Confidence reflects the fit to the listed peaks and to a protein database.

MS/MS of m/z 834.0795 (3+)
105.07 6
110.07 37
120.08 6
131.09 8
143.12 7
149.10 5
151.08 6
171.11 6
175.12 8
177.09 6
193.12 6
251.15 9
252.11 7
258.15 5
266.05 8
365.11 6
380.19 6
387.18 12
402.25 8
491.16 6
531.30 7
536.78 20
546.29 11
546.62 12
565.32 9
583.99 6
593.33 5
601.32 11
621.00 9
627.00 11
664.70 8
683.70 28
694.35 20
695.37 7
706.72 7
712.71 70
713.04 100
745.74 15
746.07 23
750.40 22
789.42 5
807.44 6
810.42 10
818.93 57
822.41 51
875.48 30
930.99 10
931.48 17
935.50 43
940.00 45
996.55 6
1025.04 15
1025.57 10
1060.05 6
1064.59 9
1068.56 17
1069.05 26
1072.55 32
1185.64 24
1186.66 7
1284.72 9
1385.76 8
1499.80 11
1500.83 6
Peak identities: y1 +R = 175.12, y3 +NI = 402.25, y4 +E = 531.30, y5 +Y = 694.35, y6 +Q = 822.41, y7 +I = 935.50, y8 +H = 1072.55, y8++ = 536.78, y9 +L = 1185.64, y9++ = 593.33, y10 +V = 1284.72, y11 +T = 1385.76, y12 +N = 1499.80, y12++ = 750.40, y13++ +H = 818.93, y14++ +I = 875.48, y15++ +E = 940.00, y16++ +I = 996.55, y17++ +G = 1025.04, y18++ +S = 1068.56, y18+++ = 712.71, y19+++ +V = 745.74, b2 +NC[Trioxidation] = 266.05, b3 +V = 365.11, y13-NH3++ = 810.42, y15-H2O++ = 930.99, y15-NH3++ = 931.48, y18-NH3++ = 1060.05, b5-H2O = 491.16, int. GI-CO = 143.12, int. GI = 171.11, int. IH = 251.15, int. HN = 252.11, int. SGI = 258.15, int. EIH = 380.19, imm(H) = 110.07, y18+++ M+1 = 713.04, y19+++ M+1 = 746.07
Candidate sequences:
1. NC[Trioxidation]VSGIEIHNTVLHIQYENIR	90%
PTMs: trioxidation on C2
Calculated mass: 2499.2176 Da
Precursor error: -0.4 ppm
Bonds covered: 18 of 20
From protein: Mitochondrial escape protein 2 (YME2, P32843)
Protein positions: 253-273
Species: Saccharomyces cerevisiae
Precursor neutral mass: 2499.217 Da
Residues the ladder does not order: N1-C2, N19-I20

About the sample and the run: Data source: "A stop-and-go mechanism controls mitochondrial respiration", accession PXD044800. Origin (species): Saccharomyces cerevisiae. Mitochondria solubilised in digitonin for blue-native PAGE slices, or in Laemmli buffer for SDS-PAGE sections; in-gel tryptic digestion; nano-LC C18 reversed phase; Orbitrap Exploris 480, positive mode, data-dependent HCD MS/MS, label-free. The sample: material: mitochondria. Digestion: trypsin. MS used: Orbitrap Exploris 480.